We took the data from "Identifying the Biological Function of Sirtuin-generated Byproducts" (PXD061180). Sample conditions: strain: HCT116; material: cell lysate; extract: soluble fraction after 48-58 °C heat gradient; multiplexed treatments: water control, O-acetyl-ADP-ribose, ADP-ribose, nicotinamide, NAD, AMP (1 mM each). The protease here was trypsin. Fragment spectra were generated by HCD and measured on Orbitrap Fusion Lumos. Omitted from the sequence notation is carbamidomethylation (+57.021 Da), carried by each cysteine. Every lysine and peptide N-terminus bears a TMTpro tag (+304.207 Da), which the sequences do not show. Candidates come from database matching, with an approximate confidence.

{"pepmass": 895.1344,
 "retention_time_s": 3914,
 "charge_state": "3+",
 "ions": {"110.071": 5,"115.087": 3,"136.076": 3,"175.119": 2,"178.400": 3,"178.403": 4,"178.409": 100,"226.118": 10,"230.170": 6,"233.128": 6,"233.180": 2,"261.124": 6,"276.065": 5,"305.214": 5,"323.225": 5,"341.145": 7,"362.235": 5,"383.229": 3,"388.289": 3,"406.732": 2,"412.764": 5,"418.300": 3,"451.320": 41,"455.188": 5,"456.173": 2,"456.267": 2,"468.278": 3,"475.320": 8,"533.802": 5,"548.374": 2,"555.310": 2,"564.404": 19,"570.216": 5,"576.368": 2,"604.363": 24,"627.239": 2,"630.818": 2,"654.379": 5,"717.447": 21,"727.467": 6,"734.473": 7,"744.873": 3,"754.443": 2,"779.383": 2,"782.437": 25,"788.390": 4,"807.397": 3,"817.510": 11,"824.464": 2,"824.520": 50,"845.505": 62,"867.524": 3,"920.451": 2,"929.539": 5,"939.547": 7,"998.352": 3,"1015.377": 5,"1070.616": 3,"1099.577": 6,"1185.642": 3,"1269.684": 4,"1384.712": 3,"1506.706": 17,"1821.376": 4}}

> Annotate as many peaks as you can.
y1	451.320
y2	564.404
y3	727.467
y4	824.520
y4^2	412.764
y5	939.547
y6	1099.577
y8	1269.684
y9	1384.712
y11^2	807.397
b1	362.235
b2	475.320
b3	604.363
b4	717.447
b5	845.505
b7	1070.616
b8	1185.642
a3	576.368
a5	817.510
internal QP	226.118
internal PY-CO	233.128
internal PY	261.124
internal CD	276.065
internal PQD	341.145
internal PQDN	455.188
internal PQDNN(+0.98)	570.216
internal PQDNN(+0.98)G	627.239
immonium Y	136.076
whole tag	305.214

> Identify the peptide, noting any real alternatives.
GLELQPQDNN(+0.98)GLCDPYIK (prob. 0.95)